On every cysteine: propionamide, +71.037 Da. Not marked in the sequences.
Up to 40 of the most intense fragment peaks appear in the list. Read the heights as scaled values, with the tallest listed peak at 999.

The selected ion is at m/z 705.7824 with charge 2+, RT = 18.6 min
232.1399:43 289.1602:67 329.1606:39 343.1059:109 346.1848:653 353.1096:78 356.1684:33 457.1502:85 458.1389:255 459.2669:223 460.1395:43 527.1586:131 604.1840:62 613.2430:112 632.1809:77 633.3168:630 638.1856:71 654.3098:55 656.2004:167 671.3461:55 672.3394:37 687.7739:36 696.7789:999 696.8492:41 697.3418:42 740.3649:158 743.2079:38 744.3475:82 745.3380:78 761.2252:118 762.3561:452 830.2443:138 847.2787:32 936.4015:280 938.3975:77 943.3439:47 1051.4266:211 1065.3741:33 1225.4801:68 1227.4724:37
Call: QGCDCECLGGGR
Reliability: 99%
Mods: only the fixed ones
Bonds covered: 9 of 11
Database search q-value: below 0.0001
Protein match: 14 kDa phosphohistidine phosphatase (PHPT1, Q9NRX4)
Taxon: Homo sapiens
Observed mass: 1409.550 Da
Order taken from the database: Q1-G2, G11-R12
Peak labels: 232.1399 = y2, 289.1602 = y3, 346.1848 = y4, 459.2669 = y5, 633.3168 = y6, 762.3561 = y7, 936.4015 = y8, 1051.4266 = y9, 1225.4801 = y10, 613.2430 = y10++, 1065.3741 = b8, 329.1606 = y4-NH3, 744.3475 = y7-H2O, 745.3380 = y7-NH3, 343.1059 = b3-NH3, 457.1502 = b4-H2O, 458.1389 = b4-NH3, 632.1809 = b5-NH3, 761.2252 = b6-NH3, 696.7789 = prec-H2O++

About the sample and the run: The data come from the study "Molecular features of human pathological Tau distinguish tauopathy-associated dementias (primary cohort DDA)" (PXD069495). The biological source of the sample is Homo sapiens. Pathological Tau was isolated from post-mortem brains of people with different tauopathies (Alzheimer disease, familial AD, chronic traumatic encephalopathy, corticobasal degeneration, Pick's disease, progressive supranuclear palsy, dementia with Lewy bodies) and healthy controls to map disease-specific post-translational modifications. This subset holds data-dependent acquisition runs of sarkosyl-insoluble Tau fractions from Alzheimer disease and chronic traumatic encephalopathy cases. The sample: material: cerebral cortex; clinical group: Alzheimer disease; extract: sarkosyl-insoluble fraction. Protease for the digest: trypsin. The mass spectrometer used for acquisition was timsTOF Pro.